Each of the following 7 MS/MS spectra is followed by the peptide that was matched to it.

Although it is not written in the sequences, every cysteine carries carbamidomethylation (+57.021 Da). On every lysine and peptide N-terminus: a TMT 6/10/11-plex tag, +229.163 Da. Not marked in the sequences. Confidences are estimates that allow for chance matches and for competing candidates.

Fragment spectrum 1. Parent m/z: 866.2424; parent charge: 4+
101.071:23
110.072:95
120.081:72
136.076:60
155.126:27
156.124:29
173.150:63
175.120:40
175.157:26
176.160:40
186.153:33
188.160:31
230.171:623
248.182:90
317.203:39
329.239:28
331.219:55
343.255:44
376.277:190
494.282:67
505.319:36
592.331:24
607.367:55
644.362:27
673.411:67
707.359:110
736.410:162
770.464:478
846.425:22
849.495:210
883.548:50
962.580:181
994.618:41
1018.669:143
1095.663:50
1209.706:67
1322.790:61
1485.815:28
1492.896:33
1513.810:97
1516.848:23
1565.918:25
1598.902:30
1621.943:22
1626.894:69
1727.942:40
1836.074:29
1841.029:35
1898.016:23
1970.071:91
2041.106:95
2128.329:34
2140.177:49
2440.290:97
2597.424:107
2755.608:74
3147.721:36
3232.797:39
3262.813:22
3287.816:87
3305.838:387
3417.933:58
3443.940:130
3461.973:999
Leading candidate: SFQDYTGQKITLEAVLNTTCKK
Match confidence: 99%
Elemental formula: C143[13C]16H261N33[15N]4O45S
Cleavages seen: 14 of 21
Explained peaks:
101.071:23 imm Q
110.072:95 unassigned
120.081:72 imm F
136.076:60 imm Y
155.126:27 unassigned
156.124:29 unassigned
173.150:63 unassigned
175.120:40 unassigned
175.157:26 unassigned
176.160:40 unassigned
186.153:33 unassigned
188.160:31 unassigned
230.171:623 cleaved tag
248.182:90 unassigned
317.203:39 b(1)
329.239:28 unassigned
331.219:55 unassigned
343.255:44 unassigned
376.277:190 y(1)
494.282:67 unassigned
505.319:36 unassigned
592.331:24 b(3)
607.367:55 unassigned
644.362:27 unassigned
673.411:67 unassigned
707.359:110 b(4)
736.410:162 unassigned
770.464:478 unassigned
846.425:22 unassigned
849.495:210 unassigned
883.548:50 unassigned
962.580:181 unassigned
994.618:41 y(4)
1018.669:143 unassigned
1095.663:50 y(5)
1209.706:67 y(6)
1322.790:61 y(7)
1485.815:28 a(9)
1492.896:33 y(9)
1513.810:97 b(9)
1516.848:23 unassigned
1565.918:25 unassigned
1598.902:30 a(10)
1621.943:22 y(10)
1626.894:69 b(10)
1727.942:40 b(11)
1836.074:29 y(12)
1841.029:35 b(12)
1898.016:23 unassigned
1970.071:91 b(13)
2041.106:95 b(14)
2128.329:34 unassigned
2140.177:49 b(15)
2440.290:97 unassigned
2597.424:107 unassigned
2755.608:74 y(18)
3147.721:36 unassigned
3232.797:39 unassigned
3262.813:22 unassigned
3287.816:87 unassigned
3305.838:387 unassigned
3417.933:58 unassigned
3443.940:130 unassigned
3461.973:999 parent

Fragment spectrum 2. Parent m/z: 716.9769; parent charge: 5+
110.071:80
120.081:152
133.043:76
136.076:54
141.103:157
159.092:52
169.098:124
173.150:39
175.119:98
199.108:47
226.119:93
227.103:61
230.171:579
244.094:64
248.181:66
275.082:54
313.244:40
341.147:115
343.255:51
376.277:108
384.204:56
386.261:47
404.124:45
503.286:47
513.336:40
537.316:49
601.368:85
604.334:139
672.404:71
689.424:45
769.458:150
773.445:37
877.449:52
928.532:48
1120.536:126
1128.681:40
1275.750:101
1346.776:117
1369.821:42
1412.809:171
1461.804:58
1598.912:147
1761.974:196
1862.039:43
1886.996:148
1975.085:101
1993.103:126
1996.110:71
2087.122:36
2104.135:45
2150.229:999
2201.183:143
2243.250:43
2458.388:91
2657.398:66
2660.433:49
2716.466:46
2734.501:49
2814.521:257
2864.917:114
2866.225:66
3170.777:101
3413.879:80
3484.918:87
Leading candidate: ICTICNELFPENVYSVHFEKEHK
Match confidence: 99%
Elemental formula: C153[13C]12H253N36[15N]3O45S2
Cleavages seen: 15 of 22
Explained peaks:
110.071:80 imm H
120.081:152 imm F
133.043:76 imm C(cam)
136.076:54 imm Y
141.103:157 unassigned
159.092:52 unassigned
169.098:124 unassigned
173.150:39 unassigned
175.119:98 unassigned
199.108:47 unassigned
226.119:93 unassigned
227.103:61 unassigned
230.171:579 cleaved tag
244.094:64 unassigned
248.181:66 unassigned
275.082:54 unassigned
313.244:40 unassigned
341.147:115 int(PEN)
343.255:51 b(1)
376.277:108 y(1)
384.204:56 int(VHF)
386.261:47 unassigned
404.124:45 int(CNE)
503.286:47 b(2)
513.336:40 y(2)
537.316:49 unassigned
601.368:85 unassigned
604.334:139 b(3)
672.404:71 unassigned
689.424:45 unassigned
769.458:150 unassigned
773.445:37 unassigned
877.449:52 b(5)
928.532:48 unassigned
1120.536:126 b(7)
1128.681:40 y(5)
1275.750:101 y(6)
1346.776:117 unassigned
1369.821:42 unassigned
1412.809:171 y(7)
1461.804:58 unassigned
1598.912:147 y(9)
1761.974:196 y(10)
1862.039:43 unassigned
1886.996:148 unassigned
1975.085:101 y(12)
1993.103:126 unassigned
1996.110:71 unassigned
2087.122:36 unassigned
2104.135:45 y(13)
2150.229:999 unassigned
2201.183:143 y(14)
2243.250:43 unassigned
2458.388:91 unassigned
2657.398:66 unassigned
2660.433:49 unassigned
2716.466:46 unassigned
2734.501:49 unassigned
2814.521:257 unassigned
2864.917:114 unassigned
2866.225:66 unassigned
3170.777:101 unassigned
3413.879:80 unassigned
3484.918:87 unassigned

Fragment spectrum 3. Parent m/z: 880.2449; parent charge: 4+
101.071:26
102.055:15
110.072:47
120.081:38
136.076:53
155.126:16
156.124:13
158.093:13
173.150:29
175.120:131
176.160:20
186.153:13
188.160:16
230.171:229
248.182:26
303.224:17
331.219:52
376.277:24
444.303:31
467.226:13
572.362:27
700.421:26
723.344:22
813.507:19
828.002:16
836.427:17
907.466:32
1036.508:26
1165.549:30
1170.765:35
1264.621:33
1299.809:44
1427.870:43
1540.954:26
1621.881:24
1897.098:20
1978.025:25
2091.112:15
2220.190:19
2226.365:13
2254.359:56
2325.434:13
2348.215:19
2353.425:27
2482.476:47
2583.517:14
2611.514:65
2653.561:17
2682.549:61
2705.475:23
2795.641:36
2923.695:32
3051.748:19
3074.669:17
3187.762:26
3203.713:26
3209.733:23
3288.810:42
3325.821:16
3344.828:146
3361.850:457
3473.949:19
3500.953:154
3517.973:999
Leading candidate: TIQQLKEQLNNQKVEEAIQQYER
Match confidence: 99%
Elemental formula: C145[13C]12H260N39[15N]3O48
Cleavages seen: 20 of 22
Explained peaks:
101.071:26 imm Q
102.055:15 imm E
110.072:47 unassigned
120.081:38 unassigned
136.076:53 imm Y
155.126:16 unassigned
156.124:13 unassigned
158.093:13 y(1)-NH3
173.150:29 unassigned
175.120:131 y(1)
176.160:20 unassigned
186.153:13 unassigned
188.160:16 unassigned
230.171:229 cleaved tag
248.182:26 unassigned
303.224:17 a(1)
331.219:52 b(1)
376.277:24 unassigned
444.303:31 b(2)
467.226:13 y(3)
572.362:27 b(3)
700.421:26 b(4)
723.344:22 y(5)
813.507:19 b(5)
828.002:16 b(10)++
836.427:17 y(6)
907.466:32 y(7)
1036.508:26 y(8)
1165.549:30 y(9)
1170.765:35 b(6)
1264.621:33 y(10)
1299.809:44 b(7)
1427.870:43 b(8)
1540.954:26 b(9)
1621.881:24 y(11)
1897.098:20 b(12)
1978.025:25 y(14)
2091.112:15 y(15)
2220.190:19 unassigned
2226.365:13 a(13)
2254.359:56 b(13)
2325.434:13 a(14)
2348.215:19 y(17)
2353.425:27 b(14)
2482.476:47 b(15)
2583.517:14 a(16)
2611.514:65 b(16)
2653.561:17 unassigned
2682.549:61 b(17)
2705.475:23 y(18)
2795.641:36 b(18)
2923.695:32 b(19)
3051.748:19 b(20)
3074.669:17 y(21)
3187.762:26 y(22)
3203.713:26 unassigned
3209.733:23 unassigned
3288.810:42 unassigned
3325.821:16 b(22)-H2O
3344.828:146 unassigned
3361.850:457 unassigned
3473.949:19 unassigned
3500.953:154 unassigned
3517.973:999 parent

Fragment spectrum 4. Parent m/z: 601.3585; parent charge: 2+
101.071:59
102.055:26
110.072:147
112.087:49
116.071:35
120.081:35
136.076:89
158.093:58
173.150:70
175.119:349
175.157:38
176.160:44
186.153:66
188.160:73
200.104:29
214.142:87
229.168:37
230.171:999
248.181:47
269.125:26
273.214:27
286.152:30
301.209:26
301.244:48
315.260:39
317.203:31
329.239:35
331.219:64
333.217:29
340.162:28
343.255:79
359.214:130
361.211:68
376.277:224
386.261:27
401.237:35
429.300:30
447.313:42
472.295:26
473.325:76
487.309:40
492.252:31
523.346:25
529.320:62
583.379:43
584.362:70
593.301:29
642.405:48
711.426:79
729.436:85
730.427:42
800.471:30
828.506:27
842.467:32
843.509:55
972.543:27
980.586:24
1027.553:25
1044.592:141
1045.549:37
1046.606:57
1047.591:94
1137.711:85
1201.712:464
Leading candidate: ELGISVAQR
Match confidence: 90%
Elemental formula: C49[13C]4H93N14[15N]O16
Cleavages seen: 7 of 8
Explained peaks:
101.071:59 imm Q
102.055:26 imm E
110.072:147 unassigned
112.087:49 imm R-NH3
116.071:35 unassigned
120.081:35 unassigned
136.076:89 unassigned
158.093:58 y(1)-NH3
173.150:70 unassigned
175.119:349 y(1)
175.157:38 unassigned
176.160:44 unassigned
186.153:66 unassigned
188.160:73 unassigned
200.104:29 unassigned
214.142:87 unassigned
229.168:37 unassigned
230.171:999 cleaved tag
248.181:47 unassigned
269.125:26 unassigned
273.214:27 unassigned
286.152:30 y(2)-NH3
301.209:26 unassigned
301.244:48 unassigned
315.260:39 unassigned
317.203:31 unassigned
329.239:35 unassigned
331.219:64 a(1)
333.217:29 unassigned
340.162:28 unassigned
343.255:79 unassigned
359.214:130 b(1)
361.211:68 unassigned
376.277:224 unassigned
386.261:27 unassigned
401.237:35 unassigned
429.300:30 unassigned
447.313:42 unassigned
472.295:26 b(2)
473.325:76 unassigned
487.309:40 unassigned
492.252:31 unassigned
523.346:25 unassigned
529.320:62 b(3)
583.379:43 unassigned
584.362:70 unassigned
593.301:29 unassigned
642.405:48 b(4)
711.426:79 b(5)-H2O
729.436:85 b(5)
730.427:42 y(7)
800.471:30 unassigned
828.506:27 b(6)
842.467:32 unassigned
843.509:55 y(8)
972.543:27 unassigned
980.586:24 unassigned
1027.553:25 unassigned
1044.592:141 unassigned
1045.549:37 unassigned
1046.606:57 unassigned
1047.591:94 unassigned
1137.711:85 unassigned
1201.712:464 parent

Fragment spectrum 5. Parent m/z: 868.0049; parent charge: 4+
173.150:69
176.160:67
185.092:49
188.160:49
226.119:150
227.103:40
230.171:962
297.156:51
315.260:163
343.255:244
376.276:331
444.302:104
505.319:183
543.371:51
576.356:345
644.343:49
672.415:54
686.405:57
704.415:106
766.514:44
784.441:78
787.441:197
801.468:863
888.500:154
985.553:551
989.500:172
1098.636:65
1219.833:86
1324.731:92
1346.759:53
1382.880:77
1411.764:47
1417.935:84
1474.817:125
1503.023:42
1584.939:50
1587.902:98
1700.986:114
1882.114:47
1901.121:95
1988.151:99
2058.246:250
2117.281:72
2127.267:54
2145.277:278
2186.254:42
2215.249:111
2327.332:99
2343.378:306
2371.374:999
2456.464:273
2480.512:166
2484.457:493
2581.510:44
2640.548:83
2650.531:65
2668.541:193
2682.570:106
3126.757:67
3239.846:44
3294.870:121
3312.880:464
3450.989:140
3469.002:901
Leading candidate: ITVEDSDKQLLKSPELPSPQAEK
Match confidence: 99%
Elemental formula: C143[13C]16H266N32[15N]4O48
Cleavages seen: 20 of 22
Explained peaks:
173.150:69 unassigned
176.160:67 unassigned
185.092:49 int(SP)
188.160:49 unassigned
226.119:150 int(PQ)
227.103:40 int(PE)
230.171:962 cleaved tag
297.156:51 int(PQA)
315.260:163 a(1)
343.255:244 b(1)
376.276:331 y(1)
444.302:104 b(2)
505.319:183 y(2)
543.371:51 b(3)
576.356:345 y(3)
644.343:49 unassigned
672.415:54 b(4)
686.405:57 y(4)-H2O
704.415:106 y(4)
766.514:44 unassigned
784.441:78 y(5)-NH3
787.441:197 b(5)
801.468:863 y(5)
888.500:154 y(6)
985.553:551 y(7)
989.500:172 b(7)
1098.636:65 y(8)
1219.833:86 unassigned
1324.731:92 y(10)
1346.759:53 b(8)
1382.880:77 unassigned
1411.764:47 y(11)
1417.935:84 unassigned
1474.817:125 b(9)
1503.023:42 unassigned
1584.939:50 unassigned
1587.902:98 b(10)
1700.986:114 b(11)
1882.114:47 y(13)
1901.121:95 unassigned
1988.151:99 unassigned
2058.246:250 b(12)
2117.281:72 a(13)
2127.267:54 b(13)-H2O
2145.277:278 b(13)
2186.254:42 unassigned
2215.249:111 unassigned
2327.332:99 unassigned
2343.378:306 a(15)
2371.374:999 b(15)
2456.464:273 a(16)
2480.512:166 y(16)
2484.457:493 b(16)
2581.510:44 b(17)
2640.548:83 a(18)
2650.531:65 b(18)-H2O
2668.541:193 b(18)
2682.570:106 y(18)
3126.757:67 y(22)
3239.846:44 unassigned
3294.870:121 unassigned
3312.880:464 unassigned
3450.989:140 unassigned
3469.002:901 parent

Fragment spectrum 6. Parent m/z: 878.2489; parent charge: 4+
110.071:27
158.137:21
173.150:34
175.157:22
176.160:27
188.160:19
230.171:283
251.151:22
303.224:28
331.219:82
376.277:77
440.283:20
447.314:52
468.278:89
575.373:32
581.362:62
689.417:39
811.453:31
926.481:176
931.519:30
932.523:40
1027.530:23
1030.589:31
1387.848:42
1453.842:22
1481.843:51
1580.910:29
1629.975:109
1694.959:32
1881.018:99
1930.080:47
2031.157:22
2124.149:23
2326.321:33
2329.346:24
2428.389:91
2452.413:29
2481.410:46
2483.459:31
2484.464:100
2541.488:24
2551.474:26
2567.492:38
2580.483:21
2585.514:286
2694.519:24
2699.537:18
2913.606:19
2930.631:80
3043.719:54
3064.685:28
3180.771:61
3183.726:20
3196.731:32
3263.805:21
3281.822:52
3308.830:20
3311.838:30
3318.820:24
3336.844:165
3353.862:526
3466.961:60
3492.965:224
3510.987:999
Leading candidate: THLTEDTPKVNADIEKVNQNQAK
Match confidence: 99%
Elemental formula: C141[13C]16H261N37[15N]4O48
Cleavages seen: 17 of 22
Explained peaks:
110.071:27 imm H
158.137:21 unassigned
173.150:34 unassigned
175.157:22 unassigned
176.160:27 unassigned
188.160:19 unassigned
230.171:283 cleaved tag
251.151:22 unassigned
303.224:28 a(1)
331.219:82 b(1)
376.277:77 y(1)
440.283:20 a(2)
447.314:52 y(2)
468.278:89 b(2)
575.373:32 y(3)
581.362:62 b(3)
689.417:39 y(4)
811.453:31 b(5)
926.481:176 b(6)
931.519:30 y(6)
932.523:40 unassigned
1027.530:23 b(7)
1030.589:31 y(7)
1387.848:42 y(8)
1453.842:22 a(9)
1481.843:51 b(9)
1580.910:29 b(10)
1629.975:109 y(10)
1694.959:32 b(11)
1881.018:99 b(13)
1930.080:47 y(13)
2031.157:22 unassigned
2124.149:23 unassigned
2326.321:33 unassigned
2329.346:24 unassigned
2428.389:91 unassigned
2452.413:29 unassigned
2481.410:46 unassigned
2483.459:31 y(16)
2484.464:100 unassigned
2541.488:24 unassigned
2551.474:26 unassigned
2567.492:38 y(17)-NH3
2580.483:21 unassigned
2585.514:286 unassigned
2694.519:24 unassigned
2699.537:18 y(18)
2913.606:19 unassigned
2930.631:80 unassigned
3043.719:54 unassigned
3064.685:28 unassigned
3180.771:61 unassigned
3183.726:20 unassigned
3196.731:32 unassigned
3263.805:21 unassigned
3281.822:52 unassigned
3308.830:20 unassigned
3311.838:30 unassigned
3318.820:24 unassigned
3336.844:165 unassigned
3353.862:526 unassigned
3466.961:60 unassigned
3492.965:224 unassigned
3510.987:999 unassigned

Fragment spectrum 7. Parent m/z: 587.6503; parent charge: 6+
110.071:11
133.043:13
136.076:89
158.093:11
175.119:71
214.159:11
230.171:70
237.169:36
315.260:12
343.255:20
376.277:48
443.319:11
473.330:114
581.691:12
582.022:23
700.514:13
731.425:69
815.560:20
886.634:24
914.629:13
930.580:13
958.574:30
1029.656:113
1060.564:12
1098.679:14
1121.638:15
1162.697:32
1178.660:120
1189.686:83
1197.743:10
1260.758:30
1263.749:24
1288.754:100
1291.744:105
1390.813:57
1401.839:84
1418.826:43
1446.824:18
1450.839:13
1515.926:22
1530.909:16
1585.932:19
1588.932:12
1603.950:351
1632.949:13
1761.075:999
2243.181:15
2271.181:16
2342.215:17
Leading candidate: KEGGQYGLVAACAAGGQGHAMIVEAYPK
Match confidence: 90%
Elemental formula: C147[13C]12H253N38[15N]3O44S2
Cleavages seen: 10 of 27
Explained peaks:
110.071:11 imm H
133.043:13 imm C(cam)
136.076:89 imm Y
158.093:11 unassigned
175.119:71 unassigned
214.159:11 unassigned
230.171:70 cleaved tag
237.169:36 y(2)++
315.260:12 unassigned
343.255:20 unassigned
376.277:48 y(1)
443.319:11 unassigned
473.330:114 y(2)
581.691:12 unassigned
582.022:23 unassigned
700.514:13 unassigned
731.425:69 b(10)++
815.560:20 unassigned
886.634:24 unassigned
914.629:13 unassigned
930.580:13 a(5)
958.574:30 b(5)
1029.656:113 unassigned
1060.564:12 unassigned
1098.679:14 unassigned
1121.638:15 b(6)
1162.697:32 unassigned
1178.660:120 b(7)
1189.686:83 unassigned
1197.743:10 unassigned
1260.758:30 unassigned
1263.749:24 a(8)
1288.754:100 unassigned
1291.744:105 b(8)
1390.813:57 b(9)
1401.839:84 unassigned
1418.826:43 unassigned
1446.824:18 unassigned
1450.839:13 unassigned
1515.926:22 unassigned
1530.909:16 unassigned
1585.932:19 unassigned
1588.932:12 unassigned
1603.950:351 unassigned
1632.949:13 unassigned
1761.075:999 unassigned
2243.181:15 a(19)
2271.181:16 b(19)
2342.215:17 b(20)

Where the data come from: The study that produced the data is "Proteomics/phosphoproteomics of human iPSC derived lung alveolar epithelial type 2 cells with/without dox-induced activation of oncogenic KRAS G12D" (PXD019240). Material from Homo sapiens was analysed. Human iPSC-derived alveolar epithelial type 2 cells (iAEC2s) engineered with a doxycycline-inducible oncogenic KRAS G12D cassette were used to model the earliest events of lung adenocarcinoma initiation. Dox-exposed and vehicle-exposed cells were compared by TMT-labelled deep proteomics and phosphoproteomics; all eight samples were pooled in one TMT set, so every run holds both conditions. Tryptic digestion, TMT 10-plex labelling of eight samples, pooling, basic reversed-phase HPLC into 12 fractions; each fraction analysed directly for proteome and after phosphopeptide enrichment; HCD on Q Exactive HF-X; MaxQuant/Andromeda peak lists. Proteins were digested with trypsin. Note that the instrument was Q Exactive HF-X. Multiply charged fragments may be listed at their singly charged m/z, since the data were charge-deconvoluted.